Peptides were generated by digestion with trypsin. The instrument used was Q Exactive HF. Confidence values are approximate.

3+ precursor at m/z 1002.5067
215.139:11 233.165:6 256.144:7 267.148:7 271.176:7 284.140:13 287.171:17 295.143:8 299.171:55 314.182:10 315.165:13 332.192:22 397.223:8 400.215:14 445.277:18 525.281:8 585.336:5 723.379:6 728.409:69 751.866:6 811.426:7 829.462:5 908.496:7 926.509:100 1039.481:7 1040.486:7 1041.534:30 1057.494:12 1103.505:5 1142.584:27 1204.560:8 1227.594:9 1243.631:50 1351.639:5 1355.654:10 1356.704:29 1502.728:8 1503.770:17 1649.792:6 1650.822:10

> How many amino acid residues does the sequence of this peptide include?
Number of residues: 28.

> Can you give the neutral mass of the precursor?
Using (m/z − 1.00728) × 3, the mass is 3004.498 Da.

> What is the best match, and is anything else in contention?
NAITGKPEGTNGSQFFITTDPTPWLQGK (prob. 0.99)

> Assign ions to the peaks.
y3 (332.192), y4 (445.277), y6 (728.409), y7 (829.462), y8 (926.509), y9 (1041.534), y10 (1142.584), y11 (1243.631), y12 (1356.704), y13 (1503.770), b3 (299.171), b4 (400.215), b6 (585.336), b8 (811.426), b13 (1227.594), b14 (1355.654), b15 (1502.728), b15(2+) (751.866), b16 (1649.792), y3-H2O (314.182), y3-NH3 (315.165), y8-H2O (908.496), a3 (271.176), int(IT) (215.139), int(PW-CO) (256.144), int(FF-CO) (267.148), int(PW) (284.140), int(TGK) (287.171), int(FF) (295.143), int(PWL) (397.223), int(PWLQ) (525.281), int(PTPWLQ) (723.379)

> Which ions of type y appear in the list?
y3, y4, y6, y7, y8, y9, y10, y11, y12 and y13.

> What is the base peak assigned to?
The ion y8 accounts for m/z 926.509: the last 8 residues (PTPWLQGK), charge 1+.

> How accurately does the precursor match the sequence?
With a calculated m/z of 1002.5050, the error comes to +1.7 ppm.

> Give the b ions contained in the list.
b3, b4, b6, b8, b13, b14, b15 and b16.